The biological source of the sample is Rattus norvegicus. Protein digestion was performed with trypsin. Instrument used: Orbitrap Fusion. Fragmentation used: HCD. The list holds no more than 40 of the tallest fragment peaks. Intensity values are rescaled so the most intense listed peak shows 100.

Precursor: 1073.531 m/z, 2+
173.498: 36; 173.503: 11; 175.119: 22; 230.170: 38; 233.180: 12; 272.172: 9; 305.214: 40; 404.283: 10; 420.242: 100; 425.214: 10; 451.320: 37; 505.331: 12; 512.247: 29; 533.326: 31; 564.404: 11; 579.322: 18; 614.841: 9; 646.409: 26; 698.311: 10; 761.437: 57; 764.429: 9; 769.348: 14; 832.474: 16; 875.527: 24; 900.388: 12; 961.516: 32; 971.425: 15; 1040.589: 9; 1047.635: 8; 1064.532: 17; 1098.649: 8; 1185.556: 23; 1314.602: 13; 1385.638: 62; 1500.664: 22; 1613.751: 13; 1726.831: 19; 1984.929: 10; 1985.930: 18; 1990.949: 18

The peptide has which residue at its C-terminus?
Arginine (R)

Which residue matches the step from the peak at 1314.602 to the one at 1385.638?
Delta = 71.036; match: alanine (A) (residue mass 71.037).

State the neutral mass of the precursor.
Multiplying (m/z − 1.00728) by 2 gives a neutral mass of 2145.047 Da.

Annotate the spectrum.
y1	175.12
y3	425.21
y4	512.25
y6	698.31
y7	769.35
y8	900.39
y9	971.43
y11	1185.56
y12	1314.60
y13	1385.64
y14	1500.66
y15	1613.75
y16	1726.83
b1	420.24
b2	533.33
b3	646.41
b4	761.44
b5	832.47
b6	961.52
a2	505.33
parent-H2O²⁺	1064.53
tag ion	305.21

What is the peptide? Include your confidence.
1. (+304.21)-DLLDAELTAMAGESYSR (confidence 0.99)

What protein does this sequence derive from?
Serine/threonine-protein kinase mTOR (Mtor, P42346), residues 1569 to 1585.

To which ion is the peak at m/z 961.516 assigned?
Ion b6 is the peak at m/z 961.516: the first 6 residues (DLLDAE), charge 1+.